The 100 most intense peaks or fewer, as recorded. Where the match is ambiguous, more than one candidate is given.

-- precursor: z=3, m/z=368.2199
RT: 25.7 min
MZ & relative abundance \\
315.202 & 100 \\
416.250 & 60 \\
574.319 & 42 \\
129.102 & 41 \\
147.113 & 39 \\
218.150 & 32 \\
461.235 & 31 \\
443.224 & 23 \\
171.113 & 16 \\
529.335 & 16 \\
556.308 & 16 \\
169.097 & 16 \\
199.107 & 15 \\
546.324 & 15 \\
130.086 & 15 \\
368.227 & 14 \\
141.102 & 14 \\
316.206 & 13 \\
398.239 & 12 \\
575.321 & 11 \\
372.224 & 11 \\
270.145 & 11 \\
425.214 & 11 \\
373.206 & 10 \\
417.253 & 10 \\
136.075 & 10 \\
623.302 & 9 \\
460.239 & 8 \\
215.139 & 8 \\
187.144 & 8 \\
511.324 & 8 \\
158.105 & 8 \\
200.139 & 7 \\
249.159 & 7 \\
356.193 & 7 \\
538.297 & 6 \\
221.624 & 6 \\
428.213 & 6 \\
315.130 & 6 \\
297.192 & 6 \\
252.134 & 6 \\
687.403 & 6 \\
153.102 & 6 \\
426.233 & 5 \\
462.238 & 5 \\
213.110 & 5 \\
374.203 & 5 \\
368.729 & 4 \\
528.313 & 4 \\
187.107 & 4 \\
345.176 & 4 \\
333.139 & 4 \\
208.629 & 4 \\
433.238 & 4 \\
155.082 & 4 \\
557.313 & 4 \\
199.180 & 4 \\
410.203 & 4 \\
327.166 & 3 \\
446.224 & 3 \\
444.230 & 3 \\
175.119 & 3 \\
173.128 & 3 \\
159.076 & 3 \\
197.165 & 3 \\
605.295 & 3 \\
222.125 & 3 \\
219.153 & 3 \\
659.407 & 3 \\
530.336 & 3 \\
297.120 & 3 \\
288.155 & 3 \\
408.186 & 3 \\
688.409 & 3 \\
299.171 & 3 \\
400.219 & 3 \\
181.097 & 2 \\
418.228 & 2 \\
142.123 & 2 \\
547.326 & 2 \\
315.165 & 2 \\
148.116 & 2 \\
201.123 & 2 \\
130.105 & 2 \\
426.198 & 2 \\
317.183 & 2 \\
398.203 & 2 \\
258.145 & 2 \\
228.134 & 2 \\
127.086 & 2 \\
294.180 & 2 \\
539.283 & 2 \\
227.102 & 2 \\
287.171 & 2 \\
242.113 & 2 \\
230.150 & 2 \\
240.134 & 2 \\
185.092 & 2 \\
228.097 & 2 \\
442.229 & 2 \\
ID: KTGSSLITPAK (0.99)
PTMs: none | Theoretical neutral mass: 1101.6394 Da | Mass error: -1.4 ppm | Protein: Nop domain-containing protein (AXG93_3105s1200, A0A176WKQ4) | Protein positions: 521-531
Fragment ions:
315.202 → y3
416.250 → y4
574.319 → b6
129.102 → y1-H2O
147.113 → y1
218.150 → y2
461.235 → b5
443.224 → b5-H2O
171.113 → internal-TP-CO
529.335 → y5
556.308 → b6-H2O
169.097 → internal-PA
199.107 → internal-TP
546.324 → a6
130.086 → y1-NH3
141.102 → internal-PA-CO
316.206 → y3 isotope
398.239 → y4-H2O
575.321 → b6 isotope
270.145 → b3-NH3
417.253 → y4 isotope
215.139 → internal-IT
187.144 → internal-IT-CO
511.324 → y5-H2O
158.105 → y3++
200.139 → y2-H2O
356.193 → b4-H2O
297.192 → y3-H2O
687.403 → b7
462.238 → b5 isotope
374.203 → b4
345.176 → internal-GSSL
333.139 → internal-TGSS
208.629 → y4++
433.238 → a5
557.313 → b6-H2O isotope
444.230 → b5-H2O isotope
159.076 → internal-TG
219.153 → y2 isotope
659.407 → a7
530.336 → y5 isotope
288.155 → internal-SSL
688.409 → b7 isotope
181.097 → internal-TP-H2O
547.326 → a6 isotope
148.116 → y1 isotope
201.123 → y2-NH3
130.105 → y1-H2O isotope
287.171 → b3
230.150 → b2

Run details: Sample origin: Marchantia polymorpha. The proteins underwent trypsin digestion. Instrument: Orbitrap Exploris 480 (fragmentation by HCD).